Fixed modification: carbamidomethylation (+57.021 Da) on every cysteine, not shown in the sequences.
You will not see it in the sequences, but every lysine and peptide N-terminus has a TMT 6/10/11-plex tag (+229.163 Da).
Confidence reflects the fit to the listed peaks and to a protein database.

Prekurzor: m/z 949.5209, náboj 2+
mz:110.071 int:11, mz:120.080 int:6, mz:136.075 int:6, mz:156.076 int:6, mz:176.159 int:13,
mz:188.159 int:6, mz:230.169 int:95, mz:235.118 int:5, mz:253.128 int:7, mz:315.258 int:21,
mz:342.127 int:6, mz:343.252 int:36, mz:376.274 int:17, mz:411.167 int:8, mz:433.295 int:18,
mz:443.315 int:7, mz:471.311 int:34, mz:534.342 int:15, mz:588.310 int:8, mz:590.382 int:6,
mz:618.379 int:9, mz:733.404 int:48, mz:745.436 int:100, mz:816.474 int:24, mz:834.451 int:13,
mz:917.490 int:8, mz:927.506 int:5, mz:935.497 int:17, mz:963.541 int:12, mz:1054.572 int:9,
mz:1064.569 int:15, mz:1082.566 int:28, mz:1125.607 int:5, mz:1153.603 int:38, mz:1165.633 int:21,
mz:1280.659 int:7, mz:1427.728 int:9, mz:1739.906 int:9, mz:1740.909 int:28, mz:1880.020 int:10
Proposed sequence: LQFDTTFAPNTGK - firm, 99%
PTMs: only the fixed ones
Theoretical neutral mass: 1897.0351 Da
Explained intensity: 81%
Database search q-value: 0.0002
Protein: Voltage-dependent anion-selective channel protein 2 (NEMVEDRAFT_v1g194326, A7SWS9)
Organism: Nematostella vectensis
Residues the ladder does not order: P9-N10
Explained peaks:
immonium F 120.080
tag ion 230.169
a1 315.258
b1 343.252
y1 376.274
y2 433.295
a2 443.315
b2 471.311
y3 534.342
a3 590.382
b3 618.379
b4 733.404
y5 745.436
y6 816.474
b5 834.451
b6-H2O 917.490
b6 935.497
y7 963.541
a7 1054.572
b7 1082.566
a8 1125.607
b8 1153.603
y9 1165.633
y10 1280.659
y11 1427.728

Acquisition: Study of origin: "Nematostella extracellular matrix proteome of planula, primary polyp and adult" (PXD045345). The sample under study is from Nematostella vectensis. The sample: material: decellularized mesoglea (extracellular matrix). Protease: trypsin. Recorded on Q Exactive.